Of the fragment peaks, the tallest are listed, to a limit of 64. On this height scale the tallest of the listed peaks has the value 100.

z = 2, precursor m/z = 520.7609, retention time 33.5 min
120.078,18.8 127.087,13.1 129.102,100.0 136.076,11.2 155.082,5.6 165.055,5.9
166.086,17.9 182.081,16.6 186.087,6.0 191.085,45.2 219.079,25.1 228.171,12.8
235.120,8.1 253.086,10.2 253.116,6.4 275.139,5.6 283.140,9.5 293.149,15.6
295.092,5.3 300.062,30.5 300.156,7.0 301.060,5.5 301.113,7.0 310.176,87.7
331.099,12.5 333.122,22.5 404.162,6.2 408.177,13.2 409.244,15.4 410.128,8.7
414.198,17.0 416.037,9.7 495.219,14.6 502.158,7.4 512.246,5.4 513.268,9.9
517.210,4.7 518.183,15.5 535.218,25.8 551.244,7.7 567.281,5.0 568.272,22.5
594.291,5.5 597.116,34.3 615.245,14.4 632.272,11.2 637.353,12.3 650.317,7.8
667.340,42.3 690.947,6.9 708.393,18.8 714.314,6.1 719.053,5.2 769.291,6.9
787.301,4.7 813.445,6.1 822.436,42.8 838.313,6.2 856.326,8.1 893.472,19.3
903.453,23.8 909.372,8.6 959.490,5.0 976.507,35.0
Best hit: M[+15.9949]ANADLVKY [almost certain, 99%]
Chemical formula: C45H73N11O15S
Calculated mass: 1039.5008 Da
Error: +6.2 ppm
Matched intensity: 47%
Bond coverage: 7 of 8
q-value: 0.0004
Protein: F-box only protein 38 (FBXO38, Q6PIJ6)
Order not shown by the fragments: D5-L6
Peaks accounted for: 136.076 immonium Y; 155.082 b2-CH4SO; 182.081 y1; 191.085 a2; 219.079 b2; 293.149 y2-NH3; 300.156 int ADL; 301.113 int NAD; 310.176 y2; 333.122 b3; 404.162 b4; 409.244 y3; 414.198 int NADL; 502.158 b5-NH3; 512.246 prec-NH3^2; 568.272 b6-CH4SO; 615.245 b6-NH3; 632.272 b6; 637.353 y5; 667.340 b7-CH4SO; 708.393 y6; 714.314 b7-NH3; 822.436 y7; 893.472 y8

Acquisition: Taxonomy: Homo sapiens. The sample: strain: C1R.B*35:01; material: B-lymphoblastoid cells; genotype: transfected with HLA-B*35:01; treatment: uninfected; extract: HLA class I peptides immunopurified with W6/32 antibody; fraction: pool 5. The workflow contained no protease digestion step. Spectra from Q Exactive.